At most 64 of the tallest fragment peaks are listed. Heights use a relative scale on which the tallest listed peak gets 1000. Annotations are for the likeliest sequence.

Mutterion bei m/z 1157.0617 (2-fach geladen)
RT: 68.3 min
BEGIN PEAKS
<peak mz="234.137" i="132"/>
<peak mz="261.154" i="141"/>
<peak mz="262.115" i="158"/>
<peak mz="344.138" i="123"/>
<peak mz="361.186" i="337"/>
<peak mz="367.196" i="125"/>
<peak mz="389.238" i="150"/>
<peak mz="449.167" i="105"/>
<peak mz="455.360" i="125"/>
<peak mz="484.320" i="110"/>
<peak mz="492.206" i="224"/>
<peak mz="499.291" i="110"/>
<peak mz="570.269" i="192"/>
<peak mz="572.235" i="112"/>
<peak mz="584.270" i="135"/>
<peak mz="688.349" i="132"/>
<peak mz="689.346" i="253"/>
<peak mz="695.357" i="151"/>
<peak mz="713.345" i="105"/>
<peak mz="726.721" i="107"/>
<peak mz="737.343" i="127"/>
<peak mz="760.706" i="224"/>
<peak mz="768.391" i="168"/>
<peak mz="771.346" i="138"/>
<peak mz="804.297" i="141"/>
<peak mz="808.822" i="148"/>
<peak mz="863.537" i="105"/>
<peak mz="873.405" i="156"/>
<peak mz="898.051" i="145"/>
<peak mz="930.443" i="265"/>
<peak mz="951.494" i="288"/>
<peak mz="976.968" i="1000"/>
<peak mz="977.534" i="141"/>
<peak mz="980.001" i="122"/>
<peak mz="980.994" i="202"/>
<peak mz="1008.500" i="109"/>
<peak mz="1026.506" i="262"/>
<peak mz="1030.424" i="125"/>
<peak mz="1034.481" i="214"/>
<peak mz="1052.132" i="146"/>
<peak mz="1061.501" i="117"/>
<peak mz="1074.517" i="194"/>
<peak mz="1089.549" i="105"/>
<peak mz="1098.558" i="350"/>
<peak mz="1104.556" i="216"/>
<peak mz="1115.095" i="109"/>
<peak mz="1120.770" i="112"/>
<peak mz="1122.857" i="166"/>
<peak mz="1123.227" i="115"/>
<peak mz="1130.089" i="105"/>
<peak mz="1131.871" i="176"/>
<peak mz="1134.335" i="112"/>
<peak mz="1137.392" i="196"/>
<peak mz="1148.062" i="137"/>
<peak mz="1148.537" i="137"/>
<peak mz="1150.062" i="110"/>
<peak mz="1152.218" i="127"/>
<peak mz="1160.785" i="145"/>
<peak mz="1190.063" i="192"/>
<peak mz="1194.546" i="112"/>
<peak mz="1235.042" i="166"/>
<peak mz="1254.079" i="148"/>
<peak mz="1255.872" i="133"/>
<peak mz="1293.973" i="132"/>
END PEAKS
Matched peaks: {"389.238": "y3", "689.346": "y6", "951.494": "y8", "1098.558": "y9", "976.968": "y17²⁺", "1026.506": "y18²⁺", "262.115": "b2", "361.186": "b3", "930.443": "b8", "1148.062": "precursor-H2O²⁺", "1148.537": "precursor-NH3²⁺", "492.206": "int. YVND", "570.269": "int. PNMQV"}
Possible identities:
* [Carbamidomethyl]-GFVPNMQVEGVFYVNDALEK - 40%
Measured neutral mass: 2312.109 Da

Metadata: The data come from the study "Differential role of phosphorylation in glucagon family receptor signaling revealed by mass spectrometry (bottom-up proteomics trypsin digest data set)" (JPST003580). The sample originates from Homo sapiens. Conditions of this sample: strain: FreeStyle 293-F; material: cells; treatment: biotinylated GCGR agonist; dose: 1 µM; time: 10 min. The digesting enzyme was trypsin.